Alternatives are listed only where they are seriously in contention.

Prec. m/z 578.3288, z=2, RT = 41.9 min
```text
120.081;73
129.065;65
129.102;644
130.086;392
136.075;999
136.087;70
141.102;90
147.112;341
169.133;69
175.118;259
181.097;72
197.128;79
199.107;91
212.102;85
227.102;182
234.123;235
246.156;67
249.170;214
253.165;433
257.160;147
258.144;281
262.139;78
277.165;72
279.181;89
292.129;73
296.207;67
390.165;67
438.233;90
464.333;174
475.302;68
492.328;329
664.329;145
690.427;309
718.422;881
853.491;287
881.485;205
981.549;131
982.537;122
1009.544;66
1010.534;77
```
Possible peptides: {"(+26.02)-IRPVPEYQK": "likely"}
Peaks accounted for:
m/z 147.112: y1+
m/z 438.233: y3+
m/z 664.329: y5+
m/z 296.207: b2+
m/z 492.328: b4+
m/z 718.422: b6+
m/z 881.485: b7+
m/z 1009.544: b8+
m/z 129.102: y1-H2O+
m/z 130.086: y1-NH3+
m/z 257.160: y2-H2O+
m/z 258.144: y2-NH3+
m/z 279.181: b2-NH3+
m/z 475.302: b4-NH3+
m/z 464.333: a4+
m/z 690.427: a6+
m/z 853.491: a7+
m/z 981.549: a8+
m/z 169.133: int PV-CO
m/z 197.128: int PV
m/z 199.107: int PE-CO
m/z 227.102: int PE
m/z 292.129: int YQ
m/z 390.165: int PEY
m/z 136.075: imm. Y

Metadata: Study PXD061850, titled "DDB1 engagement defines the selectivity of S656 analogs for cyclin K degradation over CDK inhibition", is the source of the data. Taxon: Homo sapiens. Sample details: strain: OCI-AML5; material: cells. Protein digestion was performed with trypsin. MS2 spectra: HCD, acquired on Q Exactive HF.